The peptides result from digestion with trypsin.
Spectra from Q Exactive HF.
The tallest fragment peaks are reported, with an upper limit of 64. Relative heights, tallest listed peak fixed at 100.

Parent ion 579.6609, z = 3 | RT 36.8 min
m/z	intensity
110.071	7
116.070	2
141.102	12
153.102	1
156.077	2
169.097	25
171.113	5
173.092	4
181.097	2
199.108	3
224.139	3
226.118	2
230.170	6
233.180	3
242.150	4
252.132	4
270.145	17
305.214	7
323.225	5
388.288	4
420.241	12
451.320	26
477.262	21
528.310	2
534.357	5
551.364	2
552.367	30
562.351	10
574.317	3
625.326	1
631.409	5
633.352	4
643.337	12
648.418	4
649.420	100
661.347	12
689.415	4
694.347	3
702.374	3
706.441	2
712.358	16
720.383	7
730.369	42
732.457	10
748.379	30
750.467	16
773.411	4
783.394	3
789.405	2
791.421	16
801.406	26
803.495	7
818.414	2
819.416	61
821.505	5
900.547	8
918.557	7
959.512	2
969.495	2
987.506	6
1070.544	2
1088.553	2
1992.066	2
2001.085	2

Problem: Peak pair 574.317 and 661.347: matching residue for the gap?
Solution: Taking the difference yields 87.030, in agreement with serine (S), residue mass 87.032.

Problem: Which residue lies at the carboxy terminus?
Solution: The residue is lysine (K).

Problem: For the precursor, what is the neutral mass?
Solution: 1735.961 Da, which is the difference m/z − 1.00728 multiplied by 3.

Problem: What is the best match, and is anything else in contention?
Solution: (+304.21)-DGPSSAPATPTK(+304.21)
Probability: 0.99
Competing matches: none close

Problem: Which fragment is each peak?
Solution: 649.420 [y(3)]; 819.416 [b(6)]; 730.369 [b(5)-18]; 748.379 [b(5)]; 552.367 [y(2)]; 451.320 [y(1)]; 801.406 [b(6)-18]; 169.097 [int(AP)]; 477.262 [b(2)]; 270.145 [int(PAT)]; 791.421 [a(6)]; 750.467 [y(4)]; 643.337 [b(4)-18]; 420.241 [b(1)]; 661.347 [b(4)]; 141.102 [int(AP-28)]; 732.457 [y(4)-18]; 900.547 [y(6)-18]; 720.383 [a(5)]; 803.495 [y(5)-18]; 305.214 [intact tag]; 918.557 [y(6)]; 987.506 [b(8)]; 171.113 [int(TP-28)]; 631.409 [y(3)-18]; 821.505 [y(5)]; 534.357 [y(2)-18]; 252.132 [int(PAT-18)]; 173.092 [int(AT)]; 633.352 [a(4)]; 199.108 [int(TP)]; 574.317 [b(3)]; 1088.553 [b(9)]; 959.512 [a(8)]; 969.495 [b(8)-18]; 181.097 [int(TP-18)]; 1070.544 [b(9)-18]